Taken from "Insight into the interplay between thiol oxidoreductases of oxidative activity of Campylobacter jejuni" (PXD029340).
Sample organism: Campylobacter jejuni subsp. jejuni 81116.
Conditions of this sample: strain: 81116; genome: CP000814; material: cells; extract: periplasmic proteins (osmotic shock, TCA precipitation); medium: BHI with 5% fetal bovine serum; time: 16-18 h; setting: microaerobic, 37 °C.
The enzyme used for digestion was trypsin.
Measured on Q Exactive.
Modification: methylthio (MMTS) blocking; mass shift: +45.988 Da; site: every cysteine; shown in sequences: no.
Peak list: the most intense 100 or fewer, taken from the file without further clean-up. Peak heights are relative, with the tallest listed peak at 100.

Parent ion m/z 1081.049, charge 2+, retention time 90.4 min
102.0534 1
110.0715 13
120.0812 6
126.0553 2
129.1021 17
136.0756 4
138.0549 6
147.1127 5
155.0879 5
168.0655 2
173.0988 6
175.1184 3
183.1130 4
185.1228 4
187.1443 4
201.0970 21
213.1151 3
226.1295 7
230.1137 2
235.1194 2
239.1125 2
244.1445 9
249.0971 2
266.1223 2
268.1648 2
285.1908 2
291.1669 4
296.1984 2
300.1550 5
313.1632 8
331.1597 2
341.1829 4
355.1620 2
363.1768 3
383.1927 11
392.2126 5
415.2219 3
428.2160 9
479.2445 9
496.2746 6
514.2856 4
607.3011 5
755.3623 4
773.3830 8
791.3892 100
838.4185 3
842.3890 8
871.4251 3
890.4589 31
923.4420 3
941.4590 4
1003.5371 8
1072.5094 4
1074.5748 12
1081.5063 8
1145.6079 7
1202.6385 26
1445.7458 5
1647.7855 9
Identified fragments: y1 (147.1127), y3 (291.1669), y4 (392.2126), y5 (479.2445), y7 (607.3011), y9 (791.3892), y10 (890.4589), y11 (1003.5371), y12 (1074.5748), y13 (1145.6079), y14 (1202.6385), y17 (1445.7458), y19 (1647.7855), b3 (300.1550), b5 (514.2856), y1-H2O (129.1021), y9-H2O (773.3830), b4-H2O (383.1927), b5-H2O (496.2746), b8-H2O (755.3623), b9-H2O (842.3890), b10-H2O (941.4590), int(VPSG) (341.1829), imm. E (102.0534)
Suggested sequence: AEVTLSDGSVGAAIVPSGASTGSK
Confidence in the match: almost certain
Mods: none | Formula: C90H153N25O36 | Calculated mass: 2160.0910 Da | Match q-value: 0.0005 | Organism: Campylobacter jejuni | Residues the ladder does not order: A1-V3, T4-L5, S6-D7, G8-V10, P16-S17, G18-A19, G22-S23